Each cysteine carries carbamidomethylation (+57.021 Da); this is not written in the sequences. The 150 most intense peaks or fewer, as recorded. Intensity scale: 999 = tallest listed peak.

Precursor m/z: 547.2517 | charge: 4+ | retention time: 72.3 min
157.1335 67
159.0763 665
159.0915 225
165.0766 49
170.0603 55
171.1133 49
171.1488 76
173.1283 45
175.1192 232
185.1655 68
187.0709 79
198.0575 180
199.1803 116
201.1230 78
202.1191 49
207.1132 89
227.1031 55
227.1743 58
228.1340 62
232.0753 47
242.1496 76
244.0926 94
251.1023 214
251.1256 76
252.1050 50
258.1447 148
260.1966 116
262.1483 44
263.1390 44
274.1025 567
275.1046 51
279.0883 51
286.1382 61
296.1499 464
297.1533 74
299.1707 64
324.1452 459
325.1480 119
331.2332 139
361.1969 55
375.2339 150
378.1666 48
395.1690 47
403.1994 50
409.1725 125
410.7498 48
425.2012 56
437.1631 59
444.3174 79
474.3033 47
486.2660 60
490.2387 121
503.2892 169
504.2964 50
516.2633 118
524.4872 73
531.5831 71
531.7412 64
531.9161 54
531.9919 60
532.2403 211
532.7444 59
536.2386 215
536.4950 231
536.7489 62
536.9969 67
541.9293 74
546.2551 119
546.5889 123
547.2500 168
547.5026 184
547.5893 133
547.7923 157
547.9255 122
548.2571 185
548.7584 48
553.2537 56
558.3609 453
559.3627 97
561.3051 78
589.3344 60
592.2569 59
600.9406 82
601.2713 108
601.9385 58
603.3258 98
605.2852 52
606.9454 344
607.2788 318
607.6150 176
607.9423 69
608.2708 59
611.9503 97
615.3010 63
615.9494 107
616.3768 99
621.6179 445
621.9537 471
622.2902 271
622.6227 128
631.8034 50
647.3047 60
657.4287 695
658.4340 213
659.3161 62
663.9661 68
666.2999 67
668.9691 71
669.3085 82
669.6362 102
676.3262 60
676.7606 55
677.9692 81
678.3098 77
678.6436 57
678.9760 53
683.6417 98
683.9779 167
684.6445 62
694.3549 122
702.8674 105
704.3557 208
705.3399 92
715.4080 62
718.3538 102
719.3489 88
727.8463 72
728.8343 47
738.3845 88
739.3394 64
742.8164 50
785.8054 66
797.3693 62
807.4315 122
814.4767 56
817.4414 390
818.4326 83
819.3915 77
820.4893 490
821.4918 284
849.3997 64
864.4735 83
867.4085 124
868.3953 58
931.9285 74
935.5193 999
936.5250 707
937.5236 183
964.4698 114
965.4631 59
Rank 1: HWPEWGSHAQTSQIQSIR and a calcium ion in place of two protons (+37.947 Da), position not fixed by the fragments
Reliability: 30%
Also possible: something else, 70%
Measured neutral mass: 2184.978 Da
Fragment matches: 159.0915 [imm(W)], 175.1192 [y1], 296.1499 [a2], 297.1533 [a2 isotope], 324.1452 [b2], 325.1480 [b2 isotope], 375.2339 [y3], 486.2660 [y4-NH3], 503.2892 [y4], 504.2964 [y4 isotope], 547.2500 [parent⁴⁺], 547.5026 [parent⁴⁺ isotope], 616.3768 [y5], 621.6179 [y16³⁺], 621.9537 [y16³⁺ isotope], 622.2902 [y16³⁺ 2nd isotope], 622.6227 [y16³⁺ 3rd isotope], 683.6417 [y17³⁺], 683.9779 [y17³⁺ isotope], 785.8054 [b13²⁺], 931.9285 [y16²⁺]

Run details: The sample was sourced from Mus musculus. The sample: material: retina; genotype: Pde6b rd10 homozygous; health: retinitis pigmentosa model; time: postnatal day 38; setting: dark rearing to postnatal day 28, then cyclic light rearing for 9 days; sex: male. The digest was prepared with trypsin. Acquisition details: instrument Q Exactive, fragmentation HCD.